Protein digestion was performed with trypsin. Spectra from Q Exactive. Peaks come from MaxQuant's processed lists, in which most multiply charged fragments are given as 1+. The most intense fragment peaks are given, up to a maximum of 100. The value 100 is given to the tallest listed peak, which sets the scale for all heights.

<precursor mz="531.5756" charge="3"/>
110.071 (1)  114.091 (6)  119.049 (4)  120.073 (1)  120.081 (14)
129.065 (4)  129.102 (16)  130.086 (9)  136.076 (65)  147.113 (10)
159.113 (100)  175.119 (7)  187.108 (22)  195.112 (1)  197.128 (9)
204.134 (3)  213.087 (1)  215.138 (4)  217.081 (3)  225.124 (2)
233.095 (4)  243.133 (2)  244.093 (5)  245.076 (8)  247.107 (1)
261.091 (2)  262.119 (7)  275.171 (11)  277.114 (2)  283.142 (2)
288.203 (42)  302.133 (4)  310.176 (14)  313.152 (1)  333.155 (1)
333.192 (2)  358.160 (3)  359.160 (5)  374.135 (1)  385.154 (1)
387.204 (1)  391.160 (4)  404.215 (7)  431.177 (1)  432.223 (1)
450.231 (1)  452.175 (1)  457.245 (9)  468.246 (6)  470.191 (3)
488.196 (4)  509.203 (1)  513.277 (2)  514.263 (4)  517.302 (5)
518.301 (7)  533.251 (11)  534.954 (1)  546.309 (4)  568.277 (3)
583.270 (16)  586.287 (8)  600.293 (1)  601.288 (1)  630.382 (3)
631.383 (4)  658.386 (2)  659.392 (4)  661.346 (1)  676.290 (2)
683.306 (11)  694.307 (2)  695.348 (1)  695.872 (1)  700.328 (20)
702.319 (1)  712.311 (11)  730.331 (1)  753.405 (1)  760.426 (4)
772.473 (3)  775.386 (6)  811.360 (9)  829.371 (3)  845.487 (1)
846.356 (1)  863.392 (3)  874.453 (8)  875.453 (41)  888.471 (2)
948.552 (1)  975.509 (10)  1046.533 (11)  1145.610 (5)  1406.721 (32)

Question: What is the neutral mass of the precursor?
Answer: From (m/z − 1.00728) × 3 we get 1591.705 Da.

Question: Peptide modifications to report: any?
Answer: No, nothing to report.

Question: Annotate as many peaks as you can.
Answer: 120.081: immonium F, 129.102: y1-H2O, 130.086: y1-NH3, 136.076: immonium Y, 147.113: y1, 215.138: a2, 225.124: b2-H2O, 243.133: b2, 310.176: y2, 391.160: internal-NEF, 457.245: y3, 468.246: b4-H2O, 488.196: internal-KDDE, 568.277: y4-H2O, 583.270: b5-H2O, 586.287: y4, 601.288: b5, 683.306: y5-NH3, 700.328: y5, 712.311: b6-H2O, 730.331: b6, 863.392: y6

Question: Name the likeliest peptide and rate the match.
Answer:
#1 EIKDDEYNEFYK (confidence 99%)

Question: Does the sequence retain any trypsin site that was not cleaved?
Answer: The missed-cleavage count is 1, with no cut after K3.

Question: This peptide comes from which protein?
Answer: Histidine kinase/HSP90-like ATPase domain-containing protein (NEMVEDRAFT_v1g181671, A7RT97), residues 366 to 377.

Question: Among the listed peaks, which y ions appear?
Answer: y1, y2, y3, y4, y5 and y6.